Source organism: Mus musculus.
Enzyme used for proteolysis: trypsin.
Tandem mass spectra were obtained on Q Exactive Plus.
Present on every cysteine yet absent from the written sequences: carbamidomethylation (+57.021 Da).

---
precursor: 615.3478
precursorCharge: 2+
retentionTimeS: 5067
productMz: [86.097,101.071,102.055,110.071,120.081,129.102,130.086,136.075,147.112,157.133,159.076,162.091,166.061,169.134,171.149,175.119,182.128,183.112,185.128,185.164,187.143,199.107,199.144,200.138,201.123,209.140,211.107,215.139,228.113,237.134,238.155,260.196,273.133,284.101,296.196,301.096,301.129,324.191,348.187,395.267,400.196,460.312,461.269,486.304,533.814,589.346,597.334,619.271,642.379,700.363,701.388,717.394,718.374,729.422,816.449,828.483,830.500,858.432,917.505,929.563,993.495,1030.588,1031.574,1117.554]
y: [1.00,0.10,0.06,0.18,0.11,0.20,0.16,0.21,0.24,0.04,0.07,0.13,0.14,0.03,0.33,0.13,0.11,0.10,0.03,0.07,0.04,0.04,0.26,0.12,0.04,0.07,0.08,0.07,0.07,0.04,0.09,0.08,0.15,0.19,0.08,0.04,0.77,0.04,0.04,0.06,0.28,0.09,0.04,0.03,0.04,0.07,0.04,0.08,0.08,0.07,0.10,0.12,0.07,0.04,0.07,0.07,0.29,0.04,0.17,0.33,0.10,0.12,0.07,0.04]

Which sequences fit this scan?
1) YHVLQESLIK (firm)

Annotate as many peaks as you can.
{"imm L/I": 86.097, "imm Q": 101.071, "imm E": 102.055, "imm H": 110.071, "y1-H2O": 129.102, "y1-NH3": 130.086, "imm Y": 136.075, "y1": 147.112, "int. SL-H2O": 183.112, "int. SL": 201.123, "int. HV-CO": 209.140, "int. HV": 237.134, "y2": 260.196, "a2": 273.133, "b2": 301.129, "b3": 400.196, "y4": 460.312, "y9++": 533.814, "y7": 830.500, "y8": 929.563}

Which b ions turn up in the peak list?
b2 and b3.

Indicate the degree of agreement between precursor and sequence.
Error -0.4 ppm vs. calculated m/z 615.3481.

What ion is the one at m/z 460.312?
The peak at m/z 460.312 belongs to y4, i.e. the last 4 residues (SLIK), charge 1+.